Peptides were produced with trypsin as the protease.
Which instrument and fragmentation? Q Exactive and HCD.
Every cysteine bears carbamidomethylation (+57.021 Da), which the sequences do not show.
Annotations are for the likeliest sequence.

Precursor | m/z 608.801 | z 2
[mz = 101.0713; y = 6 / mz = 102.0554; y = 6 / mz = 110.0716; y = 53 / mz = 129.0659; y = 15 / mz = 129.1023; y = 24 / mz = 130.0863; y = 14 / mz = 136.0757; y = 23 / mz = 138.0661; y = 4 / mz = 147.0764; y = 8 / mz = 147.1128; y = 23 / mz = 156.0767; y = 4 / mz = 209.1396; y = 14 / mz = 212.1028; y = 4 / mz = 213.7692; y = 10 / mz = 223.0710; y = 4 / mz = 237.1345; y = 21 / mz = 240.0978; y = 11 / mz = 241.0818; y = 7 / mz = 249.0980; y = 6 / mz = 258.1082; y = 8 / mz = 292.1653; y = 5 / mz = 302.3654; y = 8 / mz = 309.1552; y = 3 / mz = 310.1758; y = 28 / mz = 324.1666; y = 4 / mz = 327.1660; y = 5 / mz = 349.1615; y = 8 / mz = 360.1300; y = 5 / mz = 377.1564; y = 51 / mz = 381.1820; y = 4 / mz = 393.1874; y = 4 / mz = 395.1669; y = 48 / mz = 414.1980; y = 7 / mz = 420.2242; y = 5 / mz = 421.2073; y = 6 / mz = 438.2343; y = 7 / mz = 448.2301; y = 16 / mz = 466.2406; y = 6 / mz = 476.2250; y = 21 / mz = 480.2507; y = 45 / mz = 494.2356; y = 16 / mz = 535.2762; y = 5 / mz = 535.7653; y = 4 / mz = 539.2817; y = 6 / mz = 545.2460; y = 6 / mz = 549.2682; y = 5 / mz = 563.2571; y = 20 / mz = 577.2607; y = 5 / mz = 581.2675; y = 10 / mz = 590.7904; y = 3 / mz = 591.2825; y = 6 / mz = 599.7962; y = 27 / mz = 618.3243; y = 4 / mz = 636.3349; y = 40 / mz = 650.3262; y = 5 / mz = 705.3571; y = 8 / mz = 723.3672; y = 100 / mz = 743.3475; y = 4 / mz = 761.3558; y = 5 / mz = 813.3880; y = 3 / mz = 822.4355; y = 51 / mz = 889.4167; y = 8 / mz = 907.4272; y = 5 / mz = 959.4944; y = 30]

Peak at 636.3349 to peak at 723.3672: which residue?
The distance between the peaks is 87.0323, which fits the residue mass of serine (S), 87.0320.

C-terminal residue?
K, that is, lysine.

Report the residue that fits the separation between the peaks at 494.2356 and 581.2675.
Between the peaks lies a gap of 87.0319, matching serine (S), for which the residue mass is 87.0320.

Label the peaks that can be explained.
147.1128 = y1 +K | 310.1758 = y2 +Y | 438.2343 = y3 +Q | 539.2817 = y4 +T | 636.3349 = y5 +P | 723.3672 = y6 +S | 822.4355 = y7 +V | 959.4944 = y8 +H | 480.2507 = y8++ | 258.1082 = b2 +EQ | 395.1669 = b3 +H | 494.2356 = b4 +V | 581.2675 = b5 +S | 907.4272 = b8 +PTQ | 129.1023 = y1-H2O | 130.0863 = y1-NH3 | 292.1653 = y2-H2O | 420.2242 = y3-H2O | 421.2073 = y3-NH3 | 618.3243 = y5-H2O | 705.3571 = y6-H2O | 535.2762 = y9-H2O++ | 535.7653 = y9-NH3++ | 240.0978 = b2-H2O | 241.0818 = b2-NH3 | 377.1564 = b3-H2O | 476.2250 = b4-H2O | 563.2571 = b5-H2O | 761.3558 = b7-H2O | 381.1820 = b7-H2O++ | 889.4167 = b8-H2O | 102.0554 = a1 | 466.2406 = a4 | 599.7962 = precursor-H2O++ | 209.1396 = HV-CO internal | 237.1345 = HV internal | 309.1552 = PTQ-H2O internal | 324.1666 = HVS internal | 327.1660 = PTQ internal | 414.1980 = SPTQ internal | 101.0713 = Q immonium | 110.0716 = H immonium | 136.0757 = Y immonium

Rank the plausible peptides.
{"EQHVSPTQYK": 0.99}

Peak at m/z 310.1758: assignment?
Identity of m/z 310.1758: y2 - the last 2 residues (YK), charge 1+.

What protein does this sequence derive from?
Lytic murein transglycosylase B (mltB, A0A4Q5N8K2), residues 175 to 184 (other genes whose proteins hold it: 1).